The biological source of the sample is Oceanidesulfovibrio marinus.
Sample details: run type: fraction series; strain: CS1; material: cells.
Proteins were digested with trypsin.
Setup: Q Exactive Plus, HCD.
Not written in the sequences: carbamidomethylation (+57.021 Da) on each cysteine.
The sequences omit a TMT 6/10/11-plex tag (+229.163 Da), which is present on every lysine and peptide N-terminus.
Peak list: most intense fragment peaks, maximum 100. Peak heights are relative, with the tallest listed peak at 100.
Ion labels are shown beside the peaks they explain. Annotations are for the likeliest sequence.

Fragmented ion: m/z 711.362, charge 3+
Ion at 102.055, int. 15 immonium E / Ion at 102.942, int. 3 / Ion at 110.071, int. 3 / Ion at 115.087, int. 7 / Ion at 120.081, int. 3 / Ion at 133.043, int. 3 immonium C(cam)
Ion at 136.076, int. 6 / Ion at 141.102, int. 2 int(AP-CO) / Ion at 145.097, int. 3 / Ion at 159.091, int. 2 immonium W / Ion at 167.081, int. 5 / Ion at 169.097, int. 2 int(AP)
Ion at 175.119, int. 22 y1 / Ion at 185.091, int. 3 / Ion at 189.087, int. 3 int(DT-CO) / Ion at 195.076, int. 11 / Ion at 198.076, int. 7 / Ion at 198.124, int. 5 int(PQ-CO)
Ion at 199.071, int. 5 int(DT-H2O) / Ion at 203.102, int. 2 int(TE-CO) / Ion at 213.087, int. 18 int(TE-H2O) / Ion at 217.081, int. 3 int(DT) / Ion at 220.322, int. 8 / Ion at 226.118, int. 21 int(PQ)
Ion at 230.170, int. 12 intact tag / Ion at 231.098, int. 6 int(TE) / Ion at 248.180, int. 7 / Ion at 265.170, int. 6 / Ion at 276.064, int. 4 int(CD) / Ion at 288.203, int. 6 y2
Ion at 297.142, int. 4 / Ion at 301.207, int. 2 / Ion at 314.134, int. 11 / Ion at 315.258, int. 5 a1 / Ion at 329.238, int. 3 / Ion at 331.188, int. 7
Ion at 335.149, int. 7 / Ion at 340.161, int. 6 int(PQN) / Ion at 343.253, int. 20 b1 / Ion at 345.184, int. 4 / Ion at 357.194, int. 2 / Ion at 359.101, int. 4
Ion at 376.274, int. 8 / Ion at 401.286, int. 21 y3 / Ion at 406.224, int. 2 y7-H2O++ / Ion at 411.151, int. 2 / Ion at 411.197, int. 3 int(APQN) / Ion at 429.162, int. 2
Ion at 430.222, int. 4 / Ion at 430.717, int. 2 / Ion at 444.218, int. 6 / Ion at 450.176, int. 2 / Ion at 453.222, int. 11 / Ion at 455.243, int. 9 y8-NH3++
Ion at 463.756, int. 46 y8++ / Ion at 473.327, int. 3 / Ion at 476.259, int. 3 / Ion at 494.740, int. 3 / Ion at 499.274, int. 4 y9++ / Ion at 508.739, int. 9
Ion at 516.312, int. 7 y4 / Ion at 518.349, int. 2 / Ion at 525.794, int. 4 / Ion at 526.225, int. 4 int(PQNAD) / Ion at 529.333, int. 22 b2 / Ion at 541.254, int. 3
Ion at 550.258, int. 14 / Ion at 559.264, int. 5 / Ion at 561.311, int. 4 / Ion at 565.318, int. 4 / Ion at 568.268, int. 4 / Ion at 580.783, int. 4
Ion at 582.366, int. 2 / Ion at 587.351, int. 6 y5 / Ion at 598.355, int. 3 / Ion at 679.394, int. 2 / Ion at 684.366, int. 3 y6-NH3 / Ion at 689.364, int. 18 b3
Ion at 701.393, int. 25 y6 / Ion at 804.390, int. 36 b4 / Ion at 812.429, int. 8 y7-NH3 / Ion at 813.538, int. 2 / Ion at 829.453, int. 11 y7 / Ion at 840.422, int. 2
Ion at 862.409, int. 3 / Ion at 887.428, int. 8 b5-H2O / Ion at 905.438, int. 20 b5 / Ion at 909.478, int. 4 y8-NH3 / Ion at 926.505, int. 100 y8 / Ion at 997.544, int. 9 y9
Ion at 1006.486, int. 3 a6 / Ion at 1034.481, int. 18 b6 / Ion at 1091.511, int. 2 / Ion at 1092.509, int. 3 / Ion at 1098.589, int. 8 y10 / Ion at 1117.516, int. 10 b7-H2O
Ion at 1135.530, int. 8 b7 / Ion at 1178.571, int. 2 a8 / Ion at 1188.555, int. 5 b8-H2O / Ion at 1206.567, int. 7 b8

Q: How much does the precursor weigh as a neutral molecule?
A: First m/z − 1.00728, then × 3: 2131.064 Da.

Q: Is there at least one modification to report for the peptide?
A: None.

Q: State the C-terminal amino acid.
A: R, that is, arginine.

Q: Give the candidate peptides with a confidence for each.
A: LWCDTETAPQNADLLR
Confidence: firm, 99%
Runners-up: none close

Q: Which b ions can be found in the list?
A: b1, b2, b3, b4, b5, b6, b7 and b8.

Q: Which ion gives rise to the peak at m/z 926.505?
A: Assignment for m/z 926.505: y8, i.e. the last 8 residues (PQNADLLR), charge 1+.